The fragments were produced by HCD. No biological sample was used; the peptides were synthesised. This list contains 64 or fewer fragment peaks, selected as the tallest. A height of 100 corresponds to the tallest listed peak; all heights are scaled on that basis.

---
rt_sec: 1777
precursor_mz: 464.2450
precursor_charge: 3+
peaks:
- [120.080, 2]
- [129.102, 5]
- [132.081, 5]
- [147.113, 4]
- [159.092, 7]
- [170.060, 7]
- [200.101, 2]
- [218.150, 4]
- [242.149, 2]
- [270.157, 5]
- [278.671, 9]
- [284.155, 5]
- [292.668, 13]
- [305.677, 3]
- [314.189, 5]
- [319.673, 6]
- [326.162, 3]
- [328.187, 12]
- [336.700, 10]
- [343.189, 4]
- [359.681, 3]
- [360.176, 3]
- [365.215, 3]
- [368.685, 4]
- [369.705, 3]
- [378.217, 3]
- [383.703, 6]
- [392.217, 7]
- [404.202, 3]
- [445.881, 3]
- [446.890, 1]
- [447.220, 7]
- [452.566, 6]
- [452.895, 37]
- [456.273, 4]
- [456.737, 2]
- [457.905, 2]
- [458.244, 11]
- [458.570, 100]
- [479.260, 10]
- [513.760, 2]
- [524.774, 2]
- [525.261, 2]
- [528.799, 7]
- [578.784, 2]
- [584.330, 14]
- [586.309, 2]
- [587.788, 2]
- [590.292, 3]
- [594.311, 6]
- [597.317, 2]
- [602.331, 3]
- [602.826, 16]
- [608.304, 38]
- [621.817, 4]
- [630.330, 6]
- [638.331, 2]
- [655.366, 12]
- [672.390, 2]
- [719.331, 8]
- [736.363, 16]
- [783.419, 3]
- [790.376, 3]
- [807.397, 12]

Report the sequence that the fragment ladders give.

In neutral form, the 3+ precursor at m/z 464.2450 has a mass of 1389.713 Da.

In the y series, reading runs from the C-terminus and begins at water plus a proton (19.018):
y1 147.113: +128.095 = K
y2 218.150: +71.037 = A
y3 365.215: +147.065 = F
y4 479.260: +114.045 = N
y5 608.304: +129.044 = E
y6 736.363: +128.059 = Q
y7 807.397: +71.034 = A
Delta (MH+ - last y): 583.32 = an unread stretch

b-ion ladder, read starting at the N-terminus, from a single proton (1.007):
b2 343.189: +342.182 = perhaps R + W (order unknown)
b3 456.273: +113.084 = L/I
b4 584.330: +128.057 = Q
b5 655.366: +71.036 = A
b6 783.419: +128.053 = Q

From these steps alone: [gap 342.182]LQAQENFAK. Read L as L or I.

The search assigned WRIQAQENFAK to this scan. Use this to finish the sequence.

WR accounts for the 342.182 gap (calc. 342.180).
Whole peptide: calculated 1389.715 Da, measured 1389.713.

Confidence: confident
Ion assignments:
- 120.080: immonium F
- 129.102: y1-H2O
- 147.113: y1
- 159.092: immonium W
- 200.101: int(QA)
- 218.150: y2
- 242.149: int(IQ)
- 284.155: b4-NH3(2+)
- 292.668: b4(2+)
- 319.673: b5-NH3(2+)
- 326.162: b2-NH3
- 328.187: b5(2+)
- 343.189: b2
- 359.681: y6-H2O(2+)
- 360.176: y6-NH3(2+)
- 365.215: y3
- 368.685: y6(2+)
- 383.703: b6-NH3(2+)
- 392.217: b6(2+)
- 404.202: y7(2+)
- 456.273: b3
- 456.737: b7(2+)
- 458.244: p-H2O(3+)
- 458.570: p-NH3(3+)
- 479.260: y4
- 513.760: b8(2+)
- 524.774: y9(2+)
- 578.784: b9-NH3(2+)
- 584.330: b4
- 590.292: y5-H2O
- 594.311: y10-NH3(2+)
- 602.826: y10(2+)
- 608.304: y5
- 655.366: b5
- 719.331: y6-NH3
- 736.363: y6
- 783.419: b6
- 790.376: y7-NH3
- 807.397: y7